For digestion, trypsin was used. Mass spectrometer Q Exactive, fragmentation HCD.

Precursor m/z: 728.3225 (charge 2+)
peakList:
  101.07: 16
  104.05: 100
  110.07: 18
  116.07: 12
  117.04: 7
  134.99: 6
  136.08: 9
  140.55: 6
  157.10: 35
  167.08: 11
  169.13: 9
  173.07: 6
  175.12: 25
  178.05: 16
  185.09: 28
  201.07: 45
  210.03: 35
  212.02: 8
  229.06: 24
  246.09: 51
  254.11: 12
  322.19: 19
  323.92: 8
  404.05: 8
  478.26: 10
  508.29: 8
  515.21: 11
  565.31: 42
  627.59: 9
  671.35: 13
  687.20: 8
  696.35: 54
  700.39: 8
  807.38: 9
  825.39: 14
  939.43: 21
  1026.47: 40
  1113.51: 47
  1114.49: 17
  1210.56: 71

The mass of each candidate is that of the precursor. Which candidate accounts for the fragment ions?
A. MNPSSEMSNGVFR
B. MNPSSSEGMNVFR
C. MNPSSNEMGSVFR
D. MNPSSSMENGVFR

C (MNPSSNEMGSVFR).

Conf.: 99%
Peak identities: y1 = 175.12; y2 = 322.19; y4 = 508.29; y5 = 565.31; y6 = 696.35; y7 = 825.39; y8 = 939.43; y9 = 1026.47; y10 = 1113.51; y11 = 1210.56; b2 = 246.09; y7-18 = 807.38; b2-17 = 229.06; int. PS-28 = 157.10; int. PS-18 = 167.08; int. PS = 185.09; int. PSSNE = 515.21; Imm-M = 104.05